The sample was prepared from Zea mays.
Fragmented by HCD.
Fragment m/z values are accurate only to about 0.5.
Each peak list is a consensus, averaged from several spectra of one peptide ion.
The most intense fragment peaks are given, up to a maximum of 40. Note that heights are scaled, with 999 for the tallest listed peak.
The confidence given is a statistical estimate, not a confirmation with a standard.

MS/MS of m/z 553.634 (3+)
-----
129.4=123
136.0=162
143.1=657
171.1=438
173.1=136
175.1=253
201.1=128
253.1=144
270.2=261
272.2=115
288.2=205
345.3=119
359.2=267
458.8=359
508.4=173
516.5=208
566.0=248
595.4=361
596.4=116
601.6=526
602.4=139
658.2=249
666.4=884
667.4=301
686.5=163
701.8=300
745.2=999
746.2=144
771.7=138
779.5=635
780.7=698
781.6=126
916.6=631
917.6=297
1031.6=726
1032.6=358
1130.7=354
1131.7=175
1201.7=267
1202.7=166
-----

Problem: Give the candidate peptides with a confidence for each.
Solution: VASSLAVDHLASYGIR, 99%

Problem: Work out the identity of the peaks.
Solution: 745.2 = y14++ | 666.4 = y6+ | 1031.6 = y9+ | 780.7 = y15++ | 143.1 = a2+ | 779.5 = y7+ | 916.6 = y8+ | 601.6 = y11++ | 171.1 = b2+ | 595.4 = y5+ | 458.8 = y8++ | 1032.6 = y9+ iso1 | 1130.7 = y10+ | 667.4 = y6+ iso1 | 701.8 = y13++ | 917.6 = y8+ iso1 | 1201.7 = y11+ | 270.2 = y2-H2O+ | 175.1 = y1+ | 658.2 = y12++ or b13++ | 566.0 = y10++ | 516.5 = y9++ | 288.2 = y2+ | 1131.7 = y10+ iso1 | 508.4 = y4+ | 1202.7 = y11+ iso1 | 686.5 = b14++ | 136.0 = imm. Y | 173.1 = y3++ or b4++ | 345.3 = y3+ or b4+ | 596.4 = y5+ iso1